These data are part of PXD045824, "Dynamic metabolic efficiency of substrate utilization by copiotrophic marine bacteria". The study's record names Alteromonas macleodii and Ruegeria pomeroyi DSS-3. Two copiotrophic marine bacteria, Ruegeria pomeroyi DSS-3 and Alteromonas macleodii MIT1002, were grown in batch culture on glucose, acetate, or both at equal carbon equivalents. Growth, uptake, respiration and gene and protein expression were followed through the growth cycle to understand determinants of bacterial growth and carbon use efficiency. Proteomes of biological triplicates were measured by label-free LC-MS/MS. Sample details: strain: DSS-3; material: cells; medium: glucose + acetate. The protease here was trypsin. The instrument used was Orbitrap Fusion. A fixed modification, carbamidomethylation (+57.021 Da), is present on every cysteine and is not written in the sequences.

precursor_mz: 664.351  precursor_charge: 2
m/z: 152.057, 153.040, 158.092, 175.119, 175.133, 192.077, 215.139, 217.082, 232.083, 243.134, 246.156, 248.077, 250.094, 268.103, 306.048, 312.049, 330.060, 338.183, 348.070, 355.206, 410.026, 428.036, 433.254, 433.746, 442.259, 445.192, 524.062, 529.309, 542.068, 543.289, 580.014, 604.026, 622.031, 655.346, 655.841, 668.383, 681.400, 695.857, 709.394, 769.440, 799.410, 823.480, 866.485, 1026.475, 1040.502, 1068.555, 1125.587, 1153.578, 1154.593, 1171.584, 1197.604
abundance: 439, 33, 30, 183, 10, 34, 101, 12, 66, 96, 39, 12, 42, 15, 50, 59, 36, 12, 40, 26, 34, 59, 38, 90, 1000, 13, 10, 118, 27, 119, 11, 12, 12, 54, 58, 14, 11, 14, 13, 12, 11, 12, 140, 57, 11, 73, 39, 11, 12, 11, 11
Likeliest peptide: LESDPTRPSGIR
Confidence: 90%
Other candidates: none found
Elemental formula: C55H94N18O20
Monoisotopic mass: 1326.6892 Da
Backbone bonds with an ion: 5 of 11
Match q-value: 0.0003
Protein match: Methylamine utilization protein MauG, putative (SPO0858, Q5LV44)
Taxon: Ruegeria pomeroyi
Measured neutral mass: 1326.687 Da
Fragment assignments:
  175.119 y1
  529.309 y5
  442.259 y8^2
  543.289 y10^2
  243.134 b2
  445.192 b4
  1040.502 b10
  1153.578 b11
  158.092 y1-NH3
  668.383 y6-NH3
  769.440 y7-NH3
  866.485 y8-NH3
  433.254 y8-H2O^2
  433.746 y8-NH3^2
  1068.555 y10-NH3
  215.139 a2
  1125.587 a11
  655.346 precursor-H2O^2
  655.841 precursor-NH3^2
  217.082 int(ES)
  355.206 int(PTR)